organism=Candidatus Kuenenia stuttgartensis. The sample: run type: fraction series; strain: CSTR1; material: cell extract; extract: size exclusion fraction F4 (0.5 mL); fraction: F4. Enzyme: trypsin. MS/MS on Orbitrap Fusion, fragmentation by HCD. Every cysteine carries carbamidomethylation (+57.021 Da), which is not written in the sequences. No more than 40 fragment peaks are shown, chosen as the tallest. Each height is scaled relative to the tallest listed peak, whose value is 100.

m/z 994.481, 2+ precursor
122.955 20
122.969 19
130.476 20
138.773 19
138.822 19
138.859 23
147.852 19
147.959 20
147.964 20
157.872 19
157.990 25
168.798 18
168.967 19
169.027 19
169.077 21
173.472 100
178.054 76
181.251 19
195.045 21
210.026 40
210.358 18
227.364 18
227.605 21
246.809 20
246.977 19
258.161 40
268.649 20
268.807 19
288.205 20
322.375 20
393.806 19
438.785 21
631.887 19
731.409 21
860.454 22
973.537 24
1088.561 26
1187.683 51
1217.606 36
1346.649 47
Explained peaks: y2 +IR at 288.205; y6 at 731.409; y7 +E at 860.454; y8 +I at 973.537; y9 +D at 1088.561; y10 +E at 1217.606; y11 +E at 1346.649; a2 at 258.161
Top candidate: WVENLEEDIETVQDIR
Posterior probability: 0.90
Molecular formula: C86H134N22O32 | Calculated monoisotopic mass: 1986.9535 Da | Share of listed intensity explained: 22% | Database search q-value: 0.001 | Precursor neutral mass: 1986.947 Da